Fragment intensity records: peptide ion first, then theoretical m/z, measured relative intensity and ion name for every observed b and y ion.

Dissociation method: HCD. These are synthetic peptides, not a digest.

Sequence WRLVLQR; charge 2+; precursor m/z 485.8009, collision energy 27
175.1190 94 y1
303.1775 5 y2
343.1877 30 b2
392.7612 10 y6(2+)
398.7451 4 b6(2+)
416.2616 17 y3
456.2718 13 b3
515.3300 21 y4
555.3401 34 b4
628.4141 100 y5
668.4243 49 b5
796.4828 81 b6

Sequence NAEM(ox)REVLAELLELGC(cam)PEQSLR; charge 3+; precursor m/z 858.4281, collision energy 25
175.1190 8 y1
288.2030 2 y2
365.1981 7 y6(2+)
375.2350 8 y3
445.2134 10 y7(2+)
480.2344 4 b8(2+)
503.2936 3 y4
515.7529 9 b9(2+)
530.2662 7 y9(2+)
580.2742 58 b10(2+)
594.7875 3 y10(2+)
636.8163 64 b11(2+)
651.3295 4 y11(2+)
693.3583 35 b12(2+)
729.3890 57 y6
747.3090 3 b6
757.8796 50 b13(2+)
814.4216 9 b14(2+)
842.9324 6 b15(2+)
846.3774 7 b7
889.4196 42 y7
946.4411 100 y8
959.4615 9 b8
1030.4987 9 b9
1059.5251 24 y9
1159.5413 15 b10
1272.6252 11 b11
1301.6519 6 y11
1385.7094 4 b12
1414.7358 2 y12
1514.7520 5 b13

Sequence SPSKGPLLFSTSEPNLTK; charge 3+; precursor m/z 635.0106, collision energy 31
147.1128 6 y1
185.0921 10 b2
248.1605 12 y2
272.1241 2 b3
277.6503 1 b6(2+)
286.6738 3 y5(2+)
334.1923 7 b7(2+)
361.2445 6 y3
390.7343 11 b8(2+)
400.2191 7 b4
445.2349 4 y8(2+)
457.2405 5 b5
464.2686 8 b9(2+)
475.2875 4 y4
507.7846 3 b10(2+)
572.3402 100 y5
667.3774 49 b7
701.3828 20 y6
780.4614 78 b8
788.4149 66 y7
816.4538 1 y15(2+)
859.9698 1 y16(2+)
889.4625 43 y8
927.5298 15 b9
976.4946 63 y9
1014.5618 3 b10
1123.5630 17 y10

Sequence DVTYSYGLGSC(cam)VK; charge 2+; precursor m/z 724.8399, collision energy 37
147.1128 21 y1
215.1026 96 b2
246.1812 18 y2
316.1503 46 b3
406.2119 39 y3
479.2137 2 b4
493.2439 32 y4
550.2654 81 y5
566.2457 3 b5
663.3494 29 y6
720.3709 100 y7
883.4342 49 y8
970.4662 77 y9
1133.5295 20 y10
1234.5773 12 y11

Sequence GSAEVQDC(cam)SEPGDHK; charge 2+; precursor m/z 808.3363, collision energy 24
145.0608 1 b2
147.1128 5 y1
216.0979 5 b3
284.1717 26 y2
345.1405 34 b4
399.1987 3 y3
444.2089 31 b5
456.2201 4 y4
553.2729 100 y5
572.2675 11 b6
586.7355 7 y10(2+)
636.2697 32 y11(2+)
682.3155 8 y6
687.2944 16 b7
700.7910 19 y12(2+)
735.2835 3 b14(2+)
736.3095 21 y13(2+)
769.3475 14 y7
779.8256 4 y14(2+)
847.3251 5 b8
929.3782 29 y8
934.3571 5 b9
1044.4052 48 y9
1063.3997 26 b10
1172.4636 56 y10
1217.4739 1 b12
1271.5321 22 y11
1332.5009 9 b13
1400.5747 4 y12
1469.5598 5 b14

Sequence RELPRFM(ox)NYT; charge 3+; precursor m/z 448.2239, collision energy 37
120.0655 100 y1
283.1288 8 y2
286.1510 46 b2
326.6981 62 b5(2+)
399.2350 36 b3
400.2323 39 b6(2+)
473.7500 33 b7(2+)
530.7715 67 b8(2+)

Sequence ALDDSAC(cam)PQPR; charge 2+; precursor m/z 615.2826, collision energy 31
175.1190 5 y1
185.1284 29 b2
272.1717 33 y2
300.1554 12 b3
329.1605 3 y5(2+)
400.2303 4 y3
415.1823 6 b4
497.2831 85 y4
502.2144 6 b5
573.2515 5 b6
579.7640 2 y10(2+)
657.3137 54 y5
728.3508 44 y6
733.2821 4 b7
815.3829 46 y7
930.4098 37 y8
958.3935 1 b9
1045.4368 100 y9

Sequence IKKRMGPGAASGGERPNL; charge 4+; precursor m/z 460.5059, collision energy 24
132.1019 15 y1
242.1863 3 b2
343.1976 10 y3
366.5464 6 b11(3+)
371.6957 9 y7(2+)
385.5536 3 b12(3+)
499.2987 8 y4
499.6087 14 b15(3+)
549.3160 35 b11(2+)
569.9739 100 b17(3+)
577.8268 19 b12(2+)
606.3375 8 b13(2+)
628.3413 8 y5
685.3628 7 y6
742.3842 21 y7

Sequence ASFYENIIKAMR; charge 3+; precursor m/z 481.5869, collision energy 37
159.0764 21 b2
175.1190 24 y1
189.1019 2 y3(2+)
253.1494 1 y4(2+)
306.1594 9 y2
309.6914 1 y5(2+)
366.2335 4 y6(2+)
377.1966 37 y3
423.2549 17 y7(2+)
487.7762 19 y8(2+)
505.2915 70 y4
569.3006 32 b10(2+)
569.3079 32 y9(2+)
618.3755 100 y5
642.8421 5 y10(2+)
686.3581 1 y11(2+)
731.4597 28 y6
845.5026 61 y7
974.5452 45 y8
1137.5939 14 b10
1137.6085 14 y9

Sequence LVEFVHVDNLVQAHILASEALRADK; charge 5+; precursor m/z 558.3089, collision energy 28
147.1128 38 y1
213.1598 97 b2
337.2032 25 y6(2+)
342.2024 8 b3
401.7245 5 y7(2+)
441.9175 20 y12(3+)
445.2405 18 y8(2+)
465.5965 10 y13(3+)
480.7591 16 y9(2+)
489.2708 10 b4
489.2780 10 y4
508.2827 18 y14(3+)
537.3011 38 y10(2+)
541.3055 26 y15(3+)
579.0002 8 y16(3+)
593.8431 39 y11(2+)
602.3621 19 y5
617.0145 9 y17(3+)
655.3568 26 y18(3+)
662.3726 54 y12(2+)
673.3992 25 y6
688.3796 31 y19(3+)
697.8912 52 y13(2+)
734.0659 67 y20(3+)
761.9205 100 y14(2+)
767.0864 10 b21(3+)
767.0887 10 y21(3+)
802.4418 18 y7
811.4547 51 y15(2+)
816.1116 16 y22(3+)
859.1257 11 y23(3+)
889.4738 21 y8
960.5109 17 y9
982.5316 15 y18(2+)
1053.5364 20 b9
1073.5950 14 y10

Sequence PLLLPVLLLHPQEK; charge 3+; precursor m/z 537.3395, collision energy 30
147.1128 7 y1
211.1441 46 b2
276.1554 2 y2
319.6665 5 y5(2+)
324.2282 37 b3
376.2085 4 y6(2+)
432.7505 4 y7(2+)
437.3122 17 b4
489.2926 8 y8(2+)
501.2667 39 y4
534.3650 4 b5
538.8268 4 y9(2+)
587.3531 100 y10(2+)
633.4334 11 b6
638.3256 22 y5
643.8952 26 y11(2+)
700.4372 19 y12(2+)
746.5175 13 b7
751.4097 22 y6
756.9792 8 y13(2+)
859.6016 4 b8
864.4938 21 y7
977.5778 18 y8
1076.6462 5 y9
1173.6990 17 y10

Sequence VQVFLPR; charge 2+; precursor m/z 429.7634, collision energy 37
175.1190 59 y1
228.1343 51 b2
272.1717 59 y2
327.2027 3 b3
385.2558 20 y3
532.3242 76 y4
631.3926 100 y5
759.4512 14 y6